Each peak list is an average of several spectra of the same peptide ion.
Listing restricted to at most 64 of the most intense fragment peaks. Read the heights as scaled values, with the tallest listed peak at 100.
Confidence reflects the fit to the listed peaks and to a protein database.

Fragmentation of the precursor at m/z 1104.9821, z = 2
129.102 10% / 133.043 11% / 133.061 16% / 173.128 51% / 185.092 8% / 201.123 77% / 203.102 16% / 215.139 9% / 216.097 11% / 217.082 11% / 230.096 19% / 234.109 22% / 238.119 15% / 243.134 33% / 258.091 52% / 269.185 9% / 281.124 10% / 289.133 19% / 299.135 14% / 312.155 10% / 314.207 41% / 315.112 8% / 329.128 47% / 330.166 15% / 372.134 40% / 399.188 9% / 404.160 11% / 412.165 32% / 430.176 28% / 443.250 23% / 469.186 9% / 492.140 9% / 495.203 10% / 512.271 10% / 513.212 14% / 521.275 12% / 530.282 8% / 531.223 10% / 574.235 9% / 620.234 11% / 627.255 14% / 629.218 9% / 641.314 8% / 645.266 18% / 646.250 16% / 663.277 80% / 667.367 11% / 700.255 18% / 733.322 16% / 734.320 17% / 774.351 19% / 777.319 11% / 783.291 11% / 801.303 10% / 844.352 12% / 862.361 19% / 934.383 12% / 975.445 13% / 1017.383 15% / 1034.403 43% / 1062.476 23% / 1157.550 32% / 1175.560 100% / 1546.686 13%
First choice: SLLESEDC[Carbamidomethyl]KLPC[Carbamidomethyl]NPC[Carbamidomethyl]ATTN, probability 0.99
Bonds covered: 12 of 18 | From protein: Keratin, type I cuticular Ha4 (KRT34, O76011) | Taxon: Homo sapiens | Order not shown by the fragments: S1-L2, E6-D7, P11-C12, P14-T17
Matched peaks: imm C(cam) (133.043); y1 (133.061); a2 (173.128); int TT-H2O (185.092); b2 (201.123); int TT (203.102); int LE-CO (215.139); y2-H2O (216.097); y2-NH3 (217.082); int PC[Carbamidomethyl]-CO (230.096); y2 (234.109); int LE (243.134); int PC[Carbamidomethyl] (258.091); int C[Carbamidomethyl]K (289.133); int LES-H2O (312.155); b3 (314.207); int PC[Carbamidomethyl]A (329.128); int LES (330.166); int PC[Carbamidomethyl]N (372.134); int DC[Carbamidomethyl]K (404.160); int PC[Carbamidomethyl]AT (430.176); b4 (443.250); int PC[Carbamidomethyl]NP (469.186); int SEDC[Carbamidomethyl] (492.140); b5-H2O (512.271); b5 (530.282); int PC[Carbamidomethyl]ATT (531.223); int PC[Carbamidomethyl]NPC[Carbamidomethyl] (629.218); b6-H2O (641.314); y6-H2O (645.266); y6-NH3 (646.250); y6 (663.277); int PC[Carbamidomethyl]NPC[Carbamidomethyl]A (700.255); b7 (774.351); y7 (777.319); b8 (934.383); y9-NH3 (1017.383); y9 (1034.403); b9 (1062.476); b10-H2O (1157.550); b10 (1175.560); b13 (1546.686)

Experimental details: The sample comes from Homo sapiens. For these spectra the fragmentation method was HCD.